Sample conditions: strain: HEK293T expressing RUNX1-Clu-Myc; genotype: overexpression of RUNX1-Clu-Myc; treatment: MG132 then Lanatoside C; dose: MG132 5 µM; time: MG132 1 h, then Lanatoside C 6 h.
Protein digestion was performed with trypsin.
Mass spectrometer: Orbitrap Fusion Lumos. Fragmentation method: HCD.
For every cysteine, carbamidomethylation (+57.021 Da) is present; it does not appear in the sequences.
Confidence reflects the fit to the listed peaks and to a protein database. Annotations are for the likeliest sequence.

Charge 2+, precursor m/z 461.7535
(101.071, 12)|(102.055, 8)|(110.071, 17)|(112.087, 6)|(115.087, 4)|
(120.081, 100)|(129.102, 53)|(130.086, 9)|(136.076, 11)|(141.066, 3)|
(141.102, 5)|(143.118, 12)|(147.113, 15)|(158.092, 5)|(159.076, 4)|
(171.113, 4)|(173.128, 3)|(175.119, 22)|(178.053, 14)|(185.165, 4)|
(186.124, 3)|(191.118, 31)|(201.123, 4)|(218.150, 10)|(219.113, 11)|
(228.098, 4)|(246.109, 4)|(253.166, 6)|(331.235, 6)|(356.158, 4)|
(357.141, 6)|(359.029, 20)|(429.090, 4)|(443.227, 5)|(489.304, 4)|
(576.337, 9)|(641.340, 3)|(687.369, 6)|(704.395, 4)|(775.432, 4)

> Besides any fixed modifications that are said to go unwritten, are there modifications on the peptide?
None to report.

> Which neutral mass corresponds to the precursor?
The calculation (m/z − 1.00728) × 2 returns 921.492 Da.

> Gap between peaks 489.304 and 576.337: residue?
Peak-to-peak difference 87.033; matches serine (S), residue mass 87.032.

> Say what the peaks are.
147.113 [y1]; 218.150 [y2]; 331.235 [y3]; 489.304 [y5]; 576.337 [y6]; 704.395 [y7]; 775.432 [y8]; 219.113 [b2]; 129.102 [y1-H2O]; 130.086 [y1-NH3]; 201.123 [y2-NH3]; 687.369 [y7-NH3]; 191.118 [a2]; 141.066 [SA-H2O internal]; 159.076 [SA internal]; 228.098 [SSA-H2O internal]; 246.109 [SSA internal]; 101.071 [immonium Q]; 120.081 [immonium F]

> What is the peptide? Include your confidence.
FAQSSALAK [99%]

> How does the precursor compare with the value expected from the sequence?
Theory gives m/z 461.7533; the error is then +0.5 ppm.

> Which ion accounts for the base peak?
m/z 120.081 is immonium F: the immonium ion of phenylalanine.

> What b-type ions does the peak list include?
b2.